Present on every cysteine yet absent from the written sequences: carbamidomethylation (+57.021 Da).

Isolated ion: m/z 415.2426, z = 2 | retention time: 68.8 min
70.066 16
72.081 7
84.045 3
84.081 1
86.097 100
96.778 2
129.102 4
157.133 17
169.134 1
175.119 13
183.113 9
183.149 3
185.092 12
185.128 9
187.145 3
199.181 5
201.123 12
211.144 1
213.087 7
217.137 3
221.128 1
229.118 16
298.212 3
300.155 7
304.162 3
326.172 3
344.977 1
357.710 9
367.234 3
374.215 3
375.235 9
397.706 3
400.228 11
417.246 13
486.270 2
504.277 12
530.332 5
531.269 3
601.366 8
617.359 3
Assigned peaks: y1 = 175.119; y2 = 304.162; y3 = 417.246; y4 = 530.332; y5 = 601.366; b2 = 229.118; b3 = 300.155; a2 = 201.123; internal AL-CO = 157.133; internal AL = 185.128; internal ALL = 298.212; imm(E-H2O) = 84.045; imm(L/I) = 86.097
Leading candidate: LDALLER, 99%
Modifications: none
Molecular formula: C36H64N10O12
Mass error: +0.2 ppm
Explained intensity: 60%
Protein: Der GTPase-activating protein YihI (yihI, Q8X8G9)
Residues: 107-113
Species: Escherichia coli
Measured neutral mass: 828.471 Da

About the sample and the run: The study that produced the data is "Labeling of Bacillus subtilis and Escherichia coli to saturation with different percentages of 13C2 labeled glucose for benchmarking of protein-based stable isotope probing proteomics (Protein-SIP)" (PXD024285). Organisms in this study: Escherichia coli and Bacillus subtilis subsp. subtilis 6051-HGW. Conditions of this sample: strain: K12; material: cells; medium: M9 minimal medium with glucose; treatment: glucose-2-13C labeling; dose: 0% 13C2 glucose (natural abundance). Digestion of the proteins employed trypsin. Acquisition details: instrument Q Exactive Plus, fragmentation HCD.